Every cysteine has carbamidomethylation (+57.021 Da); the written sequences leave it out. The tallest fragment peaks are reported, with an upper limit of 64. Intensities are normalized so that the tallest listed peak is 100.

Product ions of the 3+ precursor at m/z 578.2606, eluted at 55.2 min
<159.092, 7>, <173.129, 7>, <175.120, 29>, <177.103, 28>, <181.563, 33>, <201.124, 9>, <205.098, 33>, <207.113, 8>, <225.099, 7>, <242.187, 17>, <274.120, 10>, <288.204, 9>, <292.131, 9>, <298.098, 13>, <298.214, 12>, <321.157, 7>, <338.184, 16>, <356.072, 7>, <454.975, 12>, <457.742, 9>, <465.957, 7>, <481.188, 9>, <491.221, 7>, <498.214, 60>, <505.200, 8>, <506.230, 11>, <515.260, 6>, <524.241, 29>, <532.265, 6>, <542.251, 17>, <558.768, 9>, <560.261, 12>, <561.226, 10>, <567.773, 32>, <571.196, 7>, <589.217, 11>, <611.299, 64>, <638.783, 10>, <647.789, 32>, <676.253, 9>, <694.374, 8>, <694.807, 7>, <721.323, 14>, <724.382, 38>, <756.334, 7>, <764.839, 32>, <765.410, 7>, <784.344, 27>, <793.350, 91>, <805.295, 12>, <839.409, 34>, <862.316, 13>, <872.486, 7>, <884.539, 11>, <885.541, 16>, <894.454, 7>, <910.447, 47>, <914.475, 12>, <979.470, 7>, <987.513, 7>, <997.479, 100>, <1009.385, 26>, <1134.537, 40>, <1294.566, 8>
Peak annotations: 997.479 y8 | 793.350 y13++ | 611.299 y4 | 498.214 y3 | 910.447 y7 | 1134.537 y9 | 724.382 y5 | 839.409 y6 | 205.098 b2 | 567.773 y9++ | 647.789 y10++ | 764.839 y12++ | 175.120 y1 | 177.103 a2 | 784.344 y13-H2O++ | 1009.385 b9 | 338.184 y2 | 721.323 y11++ | 298.098 internal CH | 274.120 b3-H2O | 638.783 y10-H2O++ | 292.131 b3 | 481.188 y3-NH3 | 558.768 y9-H2O++ | 505.200 b9++ | 1294.566 y10 | 321.157 y2-NH3 | 225.099 internal HS | 979.470 y8-H2O
Interpretation: FGSFCHSADILCYR (high, 99%)
Mods: only the fixed ones; Chemical formula: C76H109N21O22S2; Share of listed intensity explained: 69%; Bond coverage: 13 of 13; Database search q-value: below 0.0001; From protein: Nucleoporin NUP157 (NUP157, P40064); Protein's organism: Saccharomyces cerevisiae; Observed mass: 1731.760 Da; Stretches of unproven order: none

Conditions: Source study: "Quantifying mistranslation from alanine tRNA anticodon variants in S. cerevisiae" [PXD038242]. Sample origin: Saccharomyces cerevisiae. The sample: material: cells; medium: medium lacking leucine and uracil. The peptides result from digestion with trypsin. Spectra were recorded on Orbitrap Eclipse using HCD fragmentation.